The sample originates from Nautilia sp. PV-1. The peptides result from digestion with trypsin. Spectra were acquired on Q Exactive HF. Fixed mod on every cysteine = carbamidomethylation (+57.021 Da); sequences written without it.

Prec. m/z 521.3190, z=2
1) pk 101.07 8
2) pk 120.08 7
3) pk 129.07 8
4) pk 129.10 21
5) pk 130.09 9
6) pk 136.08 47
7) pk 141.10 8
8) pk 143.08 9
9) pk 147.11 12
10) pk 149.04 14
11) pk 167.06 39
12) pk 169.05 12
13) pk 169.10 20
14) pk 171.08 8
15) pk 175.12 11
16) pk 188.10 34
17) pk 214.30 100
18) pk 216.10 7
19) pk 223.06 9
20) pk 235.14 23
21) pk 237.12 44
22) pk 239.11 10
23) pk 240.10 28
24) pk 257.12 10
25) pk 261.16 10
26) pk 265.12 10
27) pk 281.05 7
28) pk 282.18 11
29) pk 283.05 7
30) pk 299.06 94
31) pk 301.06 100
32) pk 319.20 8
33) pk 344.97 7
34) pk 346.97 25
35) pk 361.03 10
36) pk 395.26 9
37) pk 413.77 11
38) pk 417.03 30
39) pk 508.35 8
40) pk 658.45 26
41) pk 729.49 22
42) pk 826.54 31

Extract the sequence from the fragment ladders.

The precursor's neutral mass is 1040.623 Da, given m/z 521.3190 and charge 2+.

y series, C-terminal residue first, counted from water plus a proton (19.018):
y1 147.11: +128.09 = K
y3 319.20: +172.09 = a gap (could be A + T, in either order)
y? 658.45: +339.25 = a gap (residues unknown)
y? 729.49: +71.04 = A
y? 826.54: +97.05 = P
How far from the last y ion to MH+? 215.09 = a gap (could be N + T, or Q + S, in either order)

Partial sequence: <215.09>PA<339.25><172.09>K.

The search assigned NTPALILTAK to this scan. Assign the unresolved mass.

215.09 Da is NT, whose residues add up to 215.091.
339.25 Da is LIL, whose residues add up to 339.252.
172.09 Da is TA, whose residues add up to 172.085.
Calculated mass 1040.623 Da; observed 1040.623 Da.

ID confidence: 0.99
Assignments:
y1 +K: 147.11
y3 +TA: 319.20
y6 +LIL: 658.45
y7 +A: 729.49
y8 +P: 826.54
y8^2: 413.77
b2 +NT: 216.10
y1-18: 129.10
y1-17: 130.09
a2: 188.10